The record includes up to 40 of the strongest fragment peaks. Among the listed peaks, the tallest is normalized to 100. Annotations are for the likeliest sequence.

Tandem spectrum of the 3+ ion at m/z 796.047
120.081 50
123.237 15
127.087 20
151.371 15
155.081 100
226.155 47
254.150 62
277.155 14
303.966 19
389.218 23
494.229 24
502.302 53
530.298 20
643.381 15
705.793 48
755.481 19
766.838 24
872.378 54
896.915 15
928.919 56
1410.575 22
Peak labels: y4 (494.23), y13 (1410.58), y13²⁺ (705.79), y16²⁺ (872.38), y17²⁺ (928.92), b2 (155.08), b3 (254.15), b5 (530.30), b6 (643.38), y17-CH4SO²⁺ (896.92), a2 (127.09), a3 (226.16), a5 (502.30), internal YL (277.16), Imm-F (120.08)
Best match: GPVYLLFSVN(+0.98)GSGHFC(+57.02)GVAEM(+15.99)K (leaning, 80%) or something else (doubtful, 20%)
Observed mass: 2385.119 Da

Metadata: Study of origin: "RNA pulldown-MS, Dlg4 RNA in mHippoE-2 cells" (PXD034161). Sample organism: Mus musculus. The study seeks RNA-binding proteins that prefer m6A-modified RNA, using a biotinylated RNA bait from a known m6A site in the Dlg4 (PSD-95) mRNA 3'-UTR. Lysates of a mouse hippocampal cell line were pulled down with m6A-RNA, unmodified A-RNA or no RNA, and the eluates were compared by proteomics. Recorded for this sample: strain: mHippoE-2; material: hippocampal cell line lysate; extract: RNA pulldown, streptavidin-agarose, biotin elution. The enzyme used for digestion was trypsin. Spectra were acquired on Q Exactive HF.